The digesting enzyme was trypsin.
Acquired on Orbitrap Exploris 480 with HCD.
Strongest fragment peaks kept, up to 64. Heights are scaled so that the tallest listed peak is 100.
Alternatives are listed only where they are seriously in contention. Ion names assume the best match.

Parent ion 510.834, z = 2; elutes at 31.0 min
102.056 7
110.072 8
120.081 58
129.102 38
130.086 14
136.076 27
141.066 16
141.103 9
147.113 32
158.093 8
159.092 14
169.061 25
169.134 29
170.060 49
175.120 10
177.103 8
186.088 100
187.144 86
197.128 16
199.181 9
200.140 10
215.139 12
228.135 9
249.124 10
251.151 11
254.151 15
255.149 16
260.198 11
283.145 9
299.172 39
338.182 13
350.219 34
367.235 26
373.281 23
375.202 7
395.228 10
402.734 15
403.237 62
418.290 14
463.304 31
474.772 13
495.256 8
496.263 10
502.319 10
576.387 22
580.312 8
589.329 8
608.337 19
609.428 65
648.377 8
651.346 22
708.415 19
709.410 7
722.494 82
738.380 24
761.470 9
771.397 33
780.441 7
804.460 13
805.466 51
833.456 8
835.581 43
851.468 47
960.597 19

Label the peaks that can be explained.
147.113 y1+; 260.198 y2+; 373.281 y3+; 722.494 y6+; 835.581 y7+; 418.290 y7++; 186.088 b2+; 299.172 b3+; 761.470 b7+; 129.102 y1-H2O+; 130.086 y1-NH3+; 169.061 b2-NH3+; 395.228 b4-NH3+; 158.093 a2+; 502.319 p-NH3++; 350.219 int LVH; 463.304 int LLVH; 110.072 imm(H)

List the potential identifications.
ANLLVHLLK
Match probability: 99%

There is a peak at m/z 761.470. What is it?
m/z: 761.470 | Ion: b7+ | Description: the first 7 residues (ANLLVHL), charge 1+

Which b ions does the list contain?
b2, b3 and b7.

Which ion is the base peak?
m/z 186.088, ion b2+, the first 2 residues (AN), charge 1+.

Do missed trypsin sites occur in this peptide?
None.